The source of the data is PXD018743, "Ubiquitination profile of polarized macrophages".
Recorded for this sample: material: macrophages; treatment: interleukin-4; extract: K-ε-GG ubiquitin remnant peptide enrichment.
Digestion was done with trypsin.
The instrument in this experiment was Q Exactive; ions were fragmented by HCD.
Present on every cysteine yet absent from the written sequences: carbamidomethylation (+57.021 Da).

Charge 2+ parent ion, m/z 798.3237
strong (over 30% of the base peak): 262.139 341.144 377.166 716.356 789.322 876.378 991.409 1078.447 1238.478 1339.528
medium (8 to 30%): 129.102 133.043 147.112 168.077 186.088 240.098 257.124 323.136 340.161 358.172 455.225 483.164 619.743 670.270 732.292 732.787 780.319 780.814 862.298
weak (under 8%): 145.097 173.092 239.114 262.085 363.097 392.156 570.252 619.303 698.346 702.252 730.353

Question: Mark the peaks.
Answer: 147.112 y1+ +K, 262.139 y2+ +D, 377.166 y3+ +D, 619.303 y4+ +K(+114.04), 716.356 y5+ +P, 876.378 y6+ +C, 991.409 y7+ +D, 1078.447 y8+ +S, 1238.478 y9+ +C, 619.743 y9++, 1339.528 y10+ +T, 670.270 y10++, 186.088 b2+ +QG, 257.124 b3+ +A, 358.172 b4+ +T, 129.102 y1-H2O+, 698.346 y5-H2O+, 168.077 b2-H2O+, 239.114 b3-H2O+, 240.098 b3-NH3+, 340.161 b4-H2O+, 341.144 b4-NH3+, 702.252 b7-H2O+, 789.322 prec-H2O++, 145.097 int(AT-CO), 173.092 int(AT), 262.085 int(TC), 363.097 int(CSD), 455.225 int(PK(+114.04)D), 570.252 int(PK(+114.04)DD), 133.043 Imm-C(cam)

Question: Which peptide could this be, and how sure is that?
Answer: {"QGATCSDCPK(+114.04)DDK": "very high"}